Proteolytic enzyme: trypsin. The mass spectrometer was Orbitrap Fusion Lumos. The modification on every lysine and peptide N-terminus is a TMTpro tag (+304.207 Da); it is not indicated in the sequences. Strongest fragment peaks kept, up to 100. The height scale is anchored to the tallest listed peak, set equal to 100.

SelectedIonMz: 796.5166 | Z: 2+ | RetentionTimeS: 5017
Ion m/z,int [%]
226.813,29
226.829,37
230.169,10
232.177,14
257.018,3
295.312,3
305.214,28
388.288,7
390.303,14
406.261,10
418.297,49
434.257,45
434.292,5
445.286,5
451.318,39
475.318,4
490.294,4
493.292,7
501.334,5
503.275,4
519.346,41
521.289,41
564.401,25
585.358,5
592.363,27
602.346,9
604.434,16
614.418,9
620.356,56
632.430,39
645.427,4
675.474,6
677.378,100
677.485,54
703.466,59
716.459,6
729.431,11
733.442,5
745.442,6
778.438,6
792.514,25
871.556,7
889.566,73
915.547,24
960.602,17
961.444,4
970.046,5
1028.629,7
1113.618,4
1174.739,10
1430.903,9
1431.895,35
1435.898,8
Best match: LTIAPN(deam)LLK [high, 99%]
Modified residues: deamidation on N6 | Molecular formula: C62[13C]14H132N12[15N]4O19 | Explained intensity: 51% | Bond coverage: 8 of 8 | Neutral mass: 1591.019 Da
Ion assignments: 305.214 intact tag, 390.303 a1, 418.297 b1, 434.292 y1-NH3, 445.286 y5 2+, 451.318 y1, 501.334 b2-H2O, 519.346 b2, 564.401 y2, 604.434 a3, 614.418 b3-H2O, 632.430 b3, 675.474 a4, 677.485 y3, 703.466 b4, 792.514 y4, 889.566 y5, 915.547 b6, 960.602 y6, 1028.629 b7, 1174.739 y8